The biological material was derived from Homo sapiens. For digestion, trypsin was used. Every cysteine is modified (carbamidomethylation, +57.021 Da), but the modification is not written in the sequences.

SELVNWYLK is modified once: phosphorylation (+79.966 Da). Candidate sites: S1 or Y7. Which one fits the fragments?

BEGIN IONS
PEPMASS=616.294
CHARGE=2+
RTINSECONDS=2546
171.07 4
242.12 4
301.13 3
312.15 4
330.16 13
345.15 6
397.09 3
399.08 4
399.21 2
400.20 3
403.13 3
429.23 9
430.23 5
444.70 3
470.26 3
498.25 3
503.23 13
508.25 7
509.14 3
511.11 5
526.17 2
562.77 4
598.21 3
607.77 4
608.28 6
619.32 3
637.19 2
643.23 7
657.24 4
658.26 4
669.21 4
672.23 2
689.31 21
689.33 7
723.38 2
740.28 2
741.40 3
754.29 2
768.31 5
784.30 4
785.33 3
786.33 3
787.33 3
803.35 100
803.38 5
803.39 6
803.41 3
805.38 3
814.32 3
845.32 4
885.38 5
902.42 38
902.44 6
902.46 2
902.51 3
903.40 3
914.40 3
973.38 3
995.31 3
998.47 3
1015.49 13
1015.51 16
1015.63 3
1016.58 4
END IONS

Assigned site Y7: SELVNWY[Phospho]LK. The fragment evidence, y4 at 689.31, y5 at 803.35 and y6 at 902.42, agrees with Y7 but not with S1.

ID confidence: 99%
Fragment matches:
301.13 int. NW
312.15 b3-H2O
330.16 b3
345.15 y4++
400.20 int. VNW
429.23 b4
503.23 y3
508.25 y7++
607.77 precursor-NH3++
643.23 int. VNWY[Phospho]
689.31 y4
786.33 y5-NH3
803.35 y5
885.38 y6-NH3
902.42 y6
998.47 y7-NH3
1015.51 y7